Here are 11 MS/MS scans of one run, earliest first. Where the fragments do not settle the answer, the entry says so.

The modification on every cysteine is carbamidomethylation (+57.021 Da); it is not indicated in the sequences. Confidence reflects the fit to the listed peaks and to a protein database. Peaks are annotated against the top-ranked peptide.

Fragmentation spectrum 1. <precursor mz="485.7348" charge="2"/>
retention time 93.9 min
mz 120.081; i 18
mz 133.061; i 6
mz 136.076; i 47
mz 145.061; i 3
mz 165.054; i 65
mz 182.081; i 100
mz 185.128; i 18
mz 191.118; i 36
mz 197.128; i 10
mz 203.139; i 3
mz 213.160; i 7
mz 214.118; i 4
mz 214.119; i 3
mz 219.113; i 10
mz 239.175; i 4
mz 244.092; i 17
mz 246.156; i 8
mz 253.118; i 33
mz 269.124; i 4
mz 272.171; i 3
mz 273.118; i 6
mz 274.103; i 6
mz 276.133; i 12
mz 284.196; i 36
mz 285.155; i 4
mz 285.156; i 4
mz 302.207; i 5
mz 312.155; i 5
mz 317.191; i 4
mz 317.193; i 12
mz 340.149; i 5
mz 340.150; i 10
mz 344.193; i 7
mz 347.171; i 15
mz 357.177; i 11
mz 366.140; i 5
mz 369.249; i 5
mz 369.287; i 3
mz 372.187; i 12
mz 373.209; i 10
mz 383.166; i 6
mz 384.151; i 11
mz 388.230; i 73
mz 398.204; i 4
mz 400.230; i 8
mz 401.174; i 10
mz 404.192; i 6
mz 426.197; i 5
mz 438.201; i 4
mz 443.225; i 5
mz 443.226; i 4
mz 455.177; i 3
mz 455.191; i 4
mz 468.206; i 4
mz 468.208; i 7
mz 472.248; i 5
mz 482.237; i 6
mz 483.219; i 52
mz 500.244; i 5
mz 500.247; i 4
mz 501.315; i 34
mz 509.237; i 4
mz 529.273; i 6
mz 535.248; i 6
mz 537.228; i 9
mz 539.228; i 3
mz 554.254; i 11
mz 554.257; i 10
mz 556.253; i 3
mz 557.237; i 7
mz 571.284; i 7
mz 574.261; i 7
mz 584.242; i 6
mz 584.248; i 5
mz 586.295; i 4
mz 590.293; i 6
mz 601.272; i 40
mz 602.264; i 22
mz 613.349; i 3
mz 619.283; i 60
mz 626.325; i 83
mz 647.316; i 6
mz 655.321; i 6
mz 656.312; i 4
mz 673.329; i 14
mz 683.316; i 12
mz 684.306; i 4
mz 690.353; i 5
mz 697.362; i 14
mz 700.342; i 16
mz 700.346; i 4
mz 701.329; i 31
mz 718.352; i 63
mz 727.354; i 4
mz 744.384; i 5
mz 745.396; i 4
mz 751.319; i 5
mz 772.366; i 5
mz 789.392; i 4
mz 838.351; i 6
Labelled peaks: 626.325 = y6 | 697.362 = y7 | 400.230 = y4 | 274.103 = b3 | 529.273 = y5 | 145.061 = b2 | 272.171 = y2
Hits: {"SGEAPEGAPR": "65%"}

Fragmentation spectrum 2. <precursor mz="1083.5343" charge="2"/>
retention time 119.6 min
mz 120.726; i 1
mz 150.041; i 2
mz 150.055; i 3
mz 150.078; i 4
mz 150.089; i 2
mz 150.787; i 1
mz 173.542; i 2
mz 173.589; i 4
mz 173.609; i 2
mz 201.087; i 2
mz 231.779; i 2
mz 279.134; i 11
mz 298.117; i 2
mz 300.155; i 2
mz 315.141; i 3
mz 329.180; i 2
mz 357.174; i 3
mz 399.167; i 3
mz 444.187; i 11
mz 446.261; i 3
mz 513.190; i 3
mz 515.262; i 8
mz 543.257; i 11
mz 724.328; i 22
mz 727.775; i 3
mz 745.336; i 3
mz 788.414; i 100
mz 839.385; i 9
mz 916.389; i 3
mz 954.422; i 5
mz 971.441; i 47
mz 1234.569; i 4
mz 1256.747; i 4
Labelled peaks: nothing assigned
Hits: no reliable match

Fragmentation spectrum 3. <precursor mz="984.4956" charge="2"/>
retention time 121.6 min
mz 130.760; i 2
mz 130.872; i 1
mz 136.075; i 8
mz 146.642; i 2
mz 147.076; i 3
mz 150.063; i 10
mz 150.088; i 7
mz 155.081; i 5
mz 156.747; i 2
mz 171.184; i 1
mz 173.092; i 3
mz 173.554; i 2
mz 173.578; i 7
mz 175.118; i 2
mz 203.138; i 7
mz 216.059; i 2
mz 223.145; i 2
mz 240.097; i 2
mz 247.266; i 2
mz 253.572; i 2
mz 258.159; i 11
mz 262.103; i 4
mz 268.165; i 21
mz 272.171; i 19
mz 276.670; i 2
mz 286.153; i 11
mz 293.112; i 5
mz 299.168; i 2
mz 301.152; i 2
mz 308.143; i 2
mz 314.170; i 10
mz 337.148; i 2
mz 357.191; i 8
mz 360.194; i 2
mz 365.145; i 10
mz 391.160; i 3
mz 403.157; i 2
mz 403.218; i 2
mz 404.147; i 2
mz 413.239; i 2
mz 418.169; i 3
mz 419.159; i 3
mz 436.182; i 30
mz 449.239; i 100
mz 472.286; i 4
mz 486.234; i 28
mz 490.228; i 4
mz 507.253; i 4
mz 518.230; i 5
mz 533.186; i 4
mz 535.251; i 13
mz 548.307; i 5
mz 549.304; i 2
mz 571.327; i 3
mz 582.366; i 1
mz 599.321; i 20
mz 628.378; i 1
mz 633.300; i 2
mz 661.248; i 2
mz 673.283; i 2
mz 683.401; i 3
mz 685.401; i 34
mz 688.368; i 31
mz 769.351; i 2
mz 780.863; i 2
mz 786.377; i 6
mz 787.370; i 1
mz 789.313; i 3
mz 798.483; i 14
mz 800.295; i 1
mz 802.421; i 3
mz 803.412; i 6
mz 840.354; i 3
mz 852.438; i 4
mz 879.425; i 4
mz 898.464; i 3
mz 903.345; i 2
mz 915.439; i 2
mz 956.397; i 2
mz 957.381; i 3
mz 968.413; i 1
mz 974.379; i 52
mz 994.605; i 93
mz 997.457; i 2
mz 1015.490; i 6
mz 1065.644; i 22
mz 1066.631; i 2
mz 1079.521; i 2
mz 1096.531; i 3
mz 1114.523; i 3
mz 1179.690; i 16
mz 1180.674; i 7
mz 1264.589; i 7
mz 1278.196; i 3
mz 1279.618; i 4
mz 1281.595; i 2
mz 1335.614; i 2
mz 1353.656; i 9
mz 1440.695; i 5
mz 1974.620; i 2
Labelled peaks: 994.605 = y10 | 974.379 = b8 | 685.401 = y7 | 1065.644 = y11 | 268.165 = int APV | 272.171 = y2 | 1179.690 = y12 | 798.483 = y8 | 136.075 = imm Y | 472.286 = y4 | 533.186 = b4 | 789.313 = b6 | 301.152 = int GGVS | 404.147 = b3 | 903.345 = b7 | 175.118 = y1 | 661.248 = b5 | 628.378 = y6
Hits: {"(-17.03)-QEYEQQNAPVIGGVSIPR": "99%"}
Formula: C86H134N24O29; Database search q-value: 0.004; Source protein: Translation initiation factor IF-2 (infB, A0A2I1I002); Residues: 328-345; Species: Schaalia odontolytica

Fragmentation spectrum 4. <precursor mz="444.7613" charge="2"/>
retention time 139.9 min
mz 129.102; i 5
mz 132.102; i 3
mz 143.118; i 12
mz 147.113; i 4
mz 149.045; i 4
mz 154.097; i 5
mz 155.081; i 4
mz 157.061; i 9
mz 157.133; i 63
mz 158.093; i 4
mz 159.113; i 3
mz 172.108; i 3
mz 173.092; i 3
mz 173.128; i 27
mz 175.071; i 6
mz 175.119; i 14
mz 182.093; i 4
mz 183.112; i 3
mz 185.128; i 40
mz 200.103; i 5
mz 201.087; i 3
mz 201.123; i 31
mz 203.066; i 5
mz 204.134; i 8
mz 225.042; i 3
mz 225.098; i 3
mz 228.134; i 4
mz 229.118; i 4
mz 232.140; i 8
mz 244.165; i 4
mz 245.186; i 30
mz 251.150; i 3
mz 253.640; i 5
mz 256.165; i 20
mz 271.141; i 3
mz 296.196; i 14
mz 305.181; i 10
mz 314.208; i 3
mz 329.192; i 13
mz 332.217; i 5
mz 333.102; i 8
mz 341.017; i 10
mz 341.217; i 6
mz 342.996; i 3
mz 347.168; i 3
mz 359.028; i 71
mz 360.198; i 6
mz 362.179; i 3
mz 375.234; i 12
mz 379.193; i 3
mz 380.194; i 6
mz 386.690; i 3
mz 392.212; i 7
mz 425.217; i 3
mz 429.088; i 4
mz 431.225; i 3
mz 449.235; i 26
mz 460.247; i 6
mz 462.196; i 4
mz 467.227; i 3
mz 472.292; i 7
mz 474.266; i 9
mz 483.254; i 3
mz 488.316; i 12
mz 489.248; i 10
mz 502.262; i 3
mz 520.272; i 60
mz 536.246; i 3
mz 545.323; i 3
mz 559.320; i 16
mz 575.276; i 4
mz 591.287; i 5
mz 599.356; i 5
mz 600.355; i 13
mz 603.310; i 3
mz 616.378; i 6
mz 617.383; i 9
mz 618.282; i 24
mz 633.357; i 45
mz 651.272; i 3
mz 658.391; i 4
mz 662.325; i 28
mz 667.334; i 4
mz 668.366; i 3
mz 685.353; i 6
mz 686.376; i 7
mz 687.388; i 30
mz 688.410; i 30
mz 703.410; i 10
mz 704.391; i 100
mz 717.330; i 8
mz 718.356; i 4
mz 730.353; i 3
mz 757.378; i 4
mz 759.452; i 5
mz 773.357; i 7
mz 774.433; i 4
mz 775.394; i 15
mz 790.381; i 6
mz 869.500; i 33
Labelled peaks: 704.391 = y8 | 157.133 = a2 | 520.272 = y6 | 633.357 = y7 | 185.128 = b2 | 449.235 = y5 | 256.165 = b3 | 305.181 = y3 | 204.134 = y2 | 686.376 = y8-H2O | 392.212 = y4 | 129.102 = y1-H2O | 147.113 = y1 | 431.225 = y5-H2O | 502.262 = y6-H2O
Hits: {"ALALAGSTGK": "99%"}
Formula: C38H69N11O13; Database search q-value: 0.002

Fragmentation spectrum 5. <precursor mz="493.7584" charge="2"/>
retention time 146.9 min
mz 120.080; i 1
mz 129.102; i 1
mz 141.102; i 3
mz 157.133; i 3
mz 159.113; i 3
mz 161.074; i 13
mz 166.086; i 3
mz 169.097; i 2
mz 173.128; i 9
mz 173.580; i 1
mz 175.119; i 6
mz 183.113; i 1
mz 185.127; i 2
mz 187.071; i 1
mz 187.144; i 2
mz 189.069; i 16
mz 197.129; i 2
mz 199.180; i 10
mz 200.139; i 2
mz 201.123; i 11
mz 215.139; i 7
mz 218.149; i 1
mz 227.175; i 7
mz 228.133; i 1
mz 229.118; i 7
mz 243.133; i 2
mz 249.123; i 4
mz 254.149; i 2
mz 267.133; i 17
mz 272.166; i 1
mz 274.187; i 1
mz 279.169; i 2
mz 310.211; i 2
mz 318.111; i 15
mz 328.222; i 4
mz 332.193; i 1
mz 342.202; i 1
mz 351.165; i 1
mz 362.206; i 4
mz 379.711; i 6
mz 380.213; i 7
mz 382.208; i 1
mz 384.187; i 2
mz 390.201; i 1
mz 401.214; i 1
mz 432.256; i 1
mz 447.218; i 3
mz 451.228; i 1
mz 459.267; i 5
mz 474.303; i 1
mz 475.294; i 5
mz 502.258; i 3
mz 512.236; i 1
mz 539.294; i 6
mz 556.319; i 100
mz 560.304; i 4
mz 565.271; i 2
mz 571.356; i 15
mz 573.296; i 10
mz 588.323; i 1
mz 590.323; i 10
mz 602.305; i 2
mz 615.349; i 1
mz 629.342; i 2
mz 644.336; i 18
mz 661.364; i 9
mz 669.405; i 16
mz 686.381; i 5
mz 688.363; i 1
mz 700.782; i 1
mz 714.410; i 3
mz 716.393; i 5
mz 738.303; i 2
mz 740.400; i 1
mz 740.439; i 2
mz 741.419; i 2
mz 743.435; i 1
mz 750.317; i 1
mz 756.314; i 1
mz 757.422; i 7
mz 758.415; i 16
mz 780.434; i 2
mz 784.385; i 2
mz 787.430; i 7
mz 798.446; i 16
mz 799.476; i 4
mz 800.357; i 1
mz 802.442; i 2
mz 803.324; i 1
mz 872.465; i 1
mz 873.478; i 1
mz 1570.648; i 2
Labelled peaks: 556.319 = y5 | 798.446 = y7 | 669.405 = y6 | 189.069 = b2 | 318.111 = b3 | 161.074 = a2 | 539.294 = y5-NH3 | 175.119 = y1 | 459.267 = y4 | 780.434 = y7-H2O | 274.187 = y2 | 382.208 = int PGQV
Hits: {"GMELPGQVR": "95%"}
Formula: C41H71N13O13S; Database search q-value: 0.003; Source protein: Dihydroorotase (pyrC, A0A857A6D8); Residues: 410-418; Species: Schaalia odontolytica

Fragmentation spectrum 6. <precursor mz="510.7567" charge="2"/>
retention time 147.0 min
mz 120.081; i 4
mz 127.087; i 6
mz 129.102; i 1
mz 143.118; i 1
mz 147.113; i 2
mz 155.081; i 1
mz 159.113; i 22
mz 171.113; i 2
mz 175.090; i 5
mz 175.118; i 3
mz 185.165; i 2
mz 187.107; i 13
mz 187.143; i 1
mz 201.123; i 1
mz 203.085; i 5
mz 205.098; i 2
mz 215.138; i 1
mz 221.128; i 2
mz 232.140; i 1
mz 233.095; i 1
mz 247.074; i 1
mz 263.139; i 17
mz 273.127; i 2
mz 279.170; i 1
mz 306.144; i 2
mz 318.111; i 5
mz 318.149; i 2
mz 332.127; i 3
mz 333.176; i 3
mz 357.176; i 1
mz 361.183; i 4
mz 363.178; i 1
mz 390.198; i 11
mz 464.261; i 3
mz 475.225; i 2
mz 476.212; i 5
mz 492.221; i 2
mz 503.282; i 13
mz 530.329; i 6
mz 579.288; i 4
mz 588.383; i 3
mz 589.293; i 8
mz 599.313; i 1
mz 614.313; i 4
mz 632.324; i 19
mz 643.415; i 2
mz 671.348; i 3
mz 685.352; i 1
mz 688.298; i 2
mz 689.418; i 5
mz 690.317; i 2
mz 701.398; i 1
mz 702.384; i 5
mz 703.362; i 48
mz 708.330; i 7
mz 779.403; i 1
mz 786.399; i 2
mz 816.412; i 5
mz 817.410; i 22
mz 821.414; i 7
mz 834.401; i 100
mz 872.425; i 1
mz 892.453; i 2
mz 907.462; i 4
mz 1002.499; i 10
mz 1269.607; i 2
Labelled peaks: 834.401 = y8 | 703.362 = y7 | 159.113 = a2 | 632.324 = y6 | 503.282 = y5 | 187.107 = b2 | 390.198 = y4 | 175.090 = int MA-CO | 203.085 = int MA | 614.313 = y6-H2O | 332.127 = int MAE | 333.176 = y3 | 318.149 = b3 | 171.113 = int LG | 147.113 = y1 | 129.102 = y1-H2O | 143.118 = int LG-CO | 685.352 = y7-H2O | 357.176 = int ELGG
Hits: {"SVMAELGGEK": "99%"}
Formula: C42H73N11O16S; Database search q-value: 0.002; Source protein: Transcription termination/antitermination protein NusA (nusA, A0A2I1HZZ4); Residues: 239-248; Species: Schaalia odontolytica

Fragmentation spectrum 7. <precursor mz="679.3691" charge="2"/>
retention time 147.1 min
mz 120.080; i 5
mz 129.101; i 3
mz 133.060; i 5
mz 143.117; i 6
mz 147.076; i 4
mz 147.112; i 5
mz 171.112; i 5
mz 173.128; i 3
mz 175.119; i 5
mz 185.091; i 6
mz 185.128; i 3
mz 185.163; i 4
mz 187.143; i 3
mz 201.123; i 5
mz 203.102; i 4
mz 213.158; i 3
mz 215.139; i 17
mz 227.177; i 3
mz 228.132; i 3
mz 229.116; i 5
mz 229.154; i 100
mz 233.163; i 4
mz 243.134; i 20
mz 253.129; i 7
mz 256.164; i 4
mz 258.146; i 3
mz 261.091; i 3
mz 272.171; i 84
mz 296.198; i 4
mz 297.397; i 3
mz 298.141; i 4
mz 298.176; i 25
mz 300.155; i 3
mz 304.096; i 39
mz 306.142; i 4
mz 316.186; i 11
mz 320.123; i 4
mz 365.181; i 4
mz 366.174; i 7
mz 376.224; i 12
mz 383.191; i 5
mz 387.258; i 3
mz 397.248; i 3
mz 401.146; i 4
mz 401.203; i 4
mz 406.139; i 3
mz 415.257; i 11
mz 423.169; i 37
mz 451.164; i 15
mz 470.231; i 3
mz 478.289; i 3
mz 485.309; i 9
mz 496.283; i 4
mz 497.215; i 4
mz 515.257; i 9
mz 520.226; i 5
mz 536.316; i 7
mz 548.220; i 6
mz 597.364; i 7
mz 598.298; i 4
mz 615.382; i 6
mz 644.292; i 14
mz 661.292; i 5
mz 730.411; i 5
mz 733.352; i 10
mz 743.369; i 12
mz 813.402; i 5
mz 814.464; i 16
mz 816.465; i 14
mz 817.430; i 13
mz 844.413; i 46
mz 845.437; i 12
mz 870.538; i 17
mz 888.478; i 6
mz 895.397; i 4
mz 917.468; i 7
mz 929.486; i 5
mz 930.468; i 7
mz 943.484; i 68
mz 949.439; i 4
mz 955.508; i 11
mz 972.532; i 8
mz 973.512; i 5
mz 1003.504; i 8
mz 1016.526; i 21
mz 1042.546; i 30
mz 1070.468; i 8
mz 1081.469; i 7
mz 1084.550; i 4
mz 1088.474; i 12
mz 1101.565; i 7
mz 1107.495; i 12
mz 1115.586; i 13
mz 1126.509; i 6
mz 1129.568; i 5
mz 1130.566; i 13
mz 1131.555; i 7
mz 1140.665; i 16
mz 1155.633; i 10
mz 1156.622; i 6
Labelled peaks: 272.171 = y2 | 943.484 = y9 | 844.413 = y8 | 1042.546 = y10 | 298.176 = b3-H2O | 644.292 = y6 | 743.369 = y7 | 415.257 = b4 | 316.186 = b3 | 1155.633 = y11 | 515.257 = y5 | 597.364 = b6-H2O | 185.091 = b2-H2O | 175.119 = y1 | 203.102 = b2 | 397.248 = b4-H2O | 387.258 = a4
Hits: {"TTLVVTVEGADPR": "99%"}
Formula: C58H100N16O21; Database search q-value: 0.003; Source protein: Acetylornithine deacetylase (APY09_06410, A0A0V8RSY1); Residues: 87-99; Species: Schaalia odontolytica

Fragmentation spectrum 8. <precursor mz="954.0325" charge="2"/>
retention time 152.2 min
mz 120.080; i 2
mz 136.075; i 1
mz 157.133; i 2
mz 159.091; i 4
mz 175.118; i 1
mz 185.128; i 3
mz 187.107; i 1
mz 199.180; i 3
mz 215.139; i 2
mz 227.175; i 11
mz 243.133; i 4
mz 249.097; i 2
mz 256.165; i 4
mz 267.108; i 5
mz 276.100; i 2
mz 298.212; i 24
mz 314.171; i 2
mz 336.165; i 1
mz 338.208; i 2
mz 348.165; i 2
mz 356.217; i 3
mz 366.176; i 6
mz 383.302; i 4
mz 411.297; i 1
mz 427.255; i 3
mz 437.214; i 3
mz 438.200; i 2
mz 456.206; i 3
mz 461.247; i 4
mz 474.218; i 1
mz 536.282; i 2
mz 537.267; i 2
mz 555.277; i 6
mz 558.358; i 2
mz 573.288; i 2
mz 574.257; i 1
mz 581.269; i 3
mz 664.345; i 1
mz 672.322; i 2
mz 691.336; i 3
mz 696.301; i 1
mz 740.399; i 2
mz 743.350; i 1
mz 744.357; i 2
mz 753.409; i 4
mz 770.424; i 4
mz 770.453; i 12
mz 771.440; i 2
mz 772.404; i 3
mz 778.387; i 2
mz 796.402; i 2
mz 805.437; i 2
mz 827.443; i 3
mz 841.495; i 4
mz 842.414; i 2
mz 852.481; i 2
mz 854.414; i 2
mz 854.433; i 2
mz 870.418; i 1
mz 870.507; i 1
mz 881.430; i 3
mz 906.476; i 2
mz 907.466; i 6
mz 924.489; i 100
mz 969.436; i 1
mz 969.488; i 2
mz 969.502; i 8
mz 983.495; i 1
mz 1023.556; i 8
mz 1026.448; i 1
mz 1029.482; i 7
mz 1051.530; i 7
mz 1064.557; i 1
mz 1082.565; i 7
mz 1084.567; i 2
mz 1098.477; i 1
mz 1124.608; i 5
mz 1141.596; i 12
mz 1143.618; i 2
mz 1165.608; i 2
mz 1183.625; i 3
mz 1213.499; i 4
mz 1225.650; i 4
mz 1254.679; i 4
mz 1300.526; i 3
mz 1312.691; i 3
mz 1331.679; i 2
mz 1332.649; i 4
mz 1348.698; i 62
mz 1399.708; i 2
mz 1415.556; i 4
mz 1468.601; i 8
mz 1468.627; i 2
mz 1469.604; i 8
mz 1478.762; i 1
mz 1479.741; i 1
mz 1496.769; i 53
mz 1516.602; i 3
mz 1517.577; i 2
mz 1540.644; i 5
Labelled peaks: 924.489 = y9 | 1496.769 = y15 | 298.212 = b3 | 227.175 = b2 | 1023.556 = y10 | 907.466 = y9-NH3 | 1124.608 = y11 | 770.424 = y7 | 1225.650 = y12 | 383.302 = a4 | 1312.691 = y13 | 827.443 = y8 | 437.214 = int PGPGQ | 185.128 = int LA | 199.180 = a2 | 573.288 = int PSSTTV | 1399.708 = y14 | 536.282 = int PGPGQV | 805.437 = y16²⁺ | 157.133 = int LA-CO | 411.297 = b4 | 1479.741 = y15-NH3 | 1478.762 = y15-H2O | 474.218 = int PSSTT
Hits: {"LLALPSSTTVPGPGQVQNK": "99%"}
Formula: C84H143N23O27; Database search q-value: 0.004

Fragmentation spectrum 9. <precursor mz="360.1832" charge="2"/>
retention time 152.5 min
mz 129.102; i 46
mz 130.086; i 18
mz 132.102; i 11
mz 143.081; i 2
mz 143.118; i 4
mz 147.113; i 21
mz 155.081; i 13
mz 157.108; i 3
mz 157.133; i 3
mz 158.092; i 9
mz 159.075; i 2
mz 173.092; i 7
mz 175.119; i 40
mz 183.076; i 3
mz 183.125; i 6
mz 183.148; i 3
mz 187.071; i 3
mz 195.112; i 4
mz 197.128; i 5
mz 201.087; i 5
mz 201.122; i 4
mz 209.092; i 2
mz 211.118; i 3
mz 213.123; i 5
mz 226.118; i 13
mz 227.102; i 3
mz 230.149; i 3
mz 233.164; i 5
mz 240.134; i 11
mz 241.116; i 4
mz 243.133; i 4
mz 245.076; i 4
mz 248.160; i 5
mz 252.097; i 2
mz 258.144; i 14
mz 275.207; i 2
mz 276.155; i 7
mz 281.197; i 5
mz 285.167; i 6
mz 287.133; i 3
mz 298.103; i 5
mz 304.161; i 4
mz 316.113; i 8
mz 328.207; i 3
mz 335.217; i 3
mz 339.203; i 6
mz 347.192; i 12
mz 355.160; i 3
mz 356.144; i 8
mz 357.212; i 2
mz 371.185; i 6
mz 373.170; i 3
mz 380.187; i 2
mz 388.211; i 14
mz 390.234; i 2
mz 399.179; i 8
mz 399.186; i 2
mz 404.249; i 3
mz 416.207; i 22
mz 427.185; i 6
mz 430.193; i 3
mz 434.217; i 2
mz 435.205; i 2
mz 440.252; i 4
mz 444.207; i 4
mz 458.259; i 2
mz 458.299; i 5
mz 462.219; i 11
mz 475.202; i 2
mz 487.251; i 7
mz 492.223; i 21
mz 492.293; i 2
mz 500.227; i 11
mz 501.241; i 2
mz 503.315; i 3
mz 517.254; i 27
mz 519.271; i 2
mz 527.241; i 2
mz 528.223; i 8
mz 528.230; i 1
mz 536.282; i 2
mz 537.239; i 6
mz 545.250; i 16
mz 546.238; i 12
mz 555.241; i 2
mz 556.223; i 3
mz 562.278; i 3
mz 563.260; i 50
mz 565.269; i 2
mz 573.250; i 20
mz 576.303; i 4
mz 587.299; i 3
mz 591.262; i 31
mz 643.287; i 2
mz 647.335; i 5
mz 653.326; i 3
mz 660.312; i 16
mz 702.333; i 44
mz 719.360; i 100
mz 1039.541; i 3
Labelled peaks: nothing assigned
Hits: none found

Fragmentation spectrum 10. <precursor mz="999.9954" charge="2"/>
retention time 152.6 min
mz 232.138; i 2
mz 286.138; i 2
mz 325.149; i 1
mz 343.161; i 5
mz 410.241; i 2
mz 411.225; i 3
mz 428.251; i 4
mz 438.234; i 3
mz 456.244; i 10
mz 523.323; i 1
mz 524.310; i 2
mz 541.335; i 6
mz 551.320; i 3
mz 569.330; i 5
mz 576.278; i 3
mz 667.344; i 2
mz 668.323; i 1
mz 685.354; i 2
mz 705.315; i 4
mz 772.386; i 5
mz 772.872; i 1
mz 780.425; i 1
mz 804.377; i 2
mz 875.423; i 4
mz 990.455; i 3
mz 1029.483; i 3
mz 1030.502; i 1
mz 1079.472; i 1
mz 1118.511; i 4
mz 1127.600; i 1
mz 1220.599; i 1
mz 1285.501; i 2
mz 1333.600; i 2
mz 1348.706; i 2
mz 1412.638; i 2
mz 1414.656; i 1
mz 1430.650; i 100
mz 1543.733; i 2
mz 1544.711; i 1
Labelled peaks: 1430.650 = y14 | 456.244 = b5 | 541.335 = a6 | 343.161 = b4 | 569.330 = b6 | 772.386 = y15²⁺ | 875.423 = y9 | 428.251 = a5 | 1118.511 = y11 | 705.315 = y7 | 438.234 = b5-H2O | 990.455 = y10 | 551.320 = b6-H2O | 576.278 = y6 | 804.377 = y8 | 1412.638 = y14-H2O | 286.138 = int IGD | 1333.600 = y13 | 1543.733 = y15 | 232.138 = y2 | 325.149 = b4-H2O
Hits: {"GIGDLIPSQQDAVEAASDGR": "99%"}
Formula: C82H135N25O33; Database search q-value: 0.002; Source protein: Prevent-host-death family protein (APY09_01175, A0A0V8RY65); Residues: 272-291; Species: Schaalia odontolytica

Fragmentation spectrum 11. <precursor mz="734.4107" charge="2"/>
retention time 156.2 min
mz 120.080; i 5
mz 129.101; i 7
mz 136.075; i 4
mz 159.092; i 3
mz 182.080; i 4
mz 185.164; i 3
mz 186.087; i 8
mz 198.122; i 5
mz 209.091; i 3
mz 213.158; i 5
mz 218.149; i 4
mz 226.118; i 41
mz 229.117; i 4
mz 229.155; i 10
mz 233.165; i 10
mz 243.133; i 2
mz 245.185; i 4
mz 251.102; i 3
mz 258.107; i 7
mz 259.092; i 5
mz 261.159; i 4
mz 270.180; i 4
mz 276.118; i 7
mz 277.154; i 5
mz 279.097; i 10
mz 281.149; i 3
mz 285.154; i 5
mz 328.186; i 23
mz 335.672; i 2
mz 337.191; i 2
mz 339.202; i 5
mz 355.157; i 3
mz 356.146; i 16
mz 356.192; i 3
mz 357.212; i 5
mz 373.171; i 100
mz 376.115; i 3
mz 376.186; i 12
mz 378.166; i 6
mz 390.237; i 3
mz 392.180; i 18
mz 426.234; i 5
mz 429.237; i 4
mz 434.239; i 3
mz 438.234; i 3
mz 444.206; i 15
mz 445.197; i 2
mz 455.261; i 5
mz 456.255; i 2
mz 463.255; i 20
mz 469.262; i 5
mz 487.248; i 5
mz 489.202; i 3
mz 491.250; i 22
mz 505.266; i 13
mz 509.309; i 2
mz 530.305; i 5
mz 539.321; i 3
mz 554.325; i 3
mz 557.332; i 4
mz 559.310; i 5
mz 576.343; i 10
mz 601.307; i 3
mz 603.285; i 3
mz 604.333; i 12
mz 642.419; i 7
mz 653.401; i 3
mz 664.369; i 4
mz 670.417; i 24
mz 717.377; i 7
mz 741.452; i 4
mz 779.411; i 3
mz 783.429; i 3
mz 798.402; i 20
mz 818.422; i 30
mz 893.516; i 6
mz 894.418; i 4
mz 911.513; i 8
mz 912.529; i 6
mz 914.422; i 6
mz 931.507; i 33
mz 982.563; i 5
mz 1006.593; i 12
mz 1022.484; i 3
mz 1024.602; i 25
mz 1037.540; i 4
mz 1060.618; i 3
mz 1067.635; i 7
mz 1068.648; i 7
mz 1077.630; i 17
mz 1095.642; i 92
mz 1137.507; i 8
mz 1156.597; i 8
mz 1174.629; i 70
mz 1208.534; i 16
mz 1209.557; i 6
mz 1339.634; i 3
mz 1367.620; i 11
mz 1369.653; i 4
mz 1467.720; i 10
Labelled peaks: 373.171 = y3 | 1095.642 = b11 | 1024.602 = b10 | 670.417 = b6 | 798.402 = y8 | 1077.630 = b11-H2O | 356.146 = y3-NH3 | 444.206 = y4 | 1006.593 = b10-H2O | 911.513 = b9 | 276.118 = y2 | 258.107 = y2-H2O | 642.419 = a6 | 893.516 = b9-H2O | 259.092 = y2-NH3 | 426.234 = int PGSIA | 429.237 = int ILSD | 557.332 = b5 | 539.321 = b5-H2O | 355.157 = y3-H2O | 456.255 = b9²⁺
Hits: {"KILSDLPGSIAPQE": "80%"}

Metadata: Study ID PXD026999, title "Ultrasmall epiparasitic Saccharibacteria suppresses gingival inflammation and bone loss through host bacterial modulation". Sample origin: Schaalia odontolytica. Sample details: material: cell wall; medium: brain heart infusion (BHI) broth; time: 24 h growth; extract: mutanolysin-released cell wall proteins. Proteolytic enzyme: trypsin. The experiment used Orbitrap Fusion as its mass spectrometer.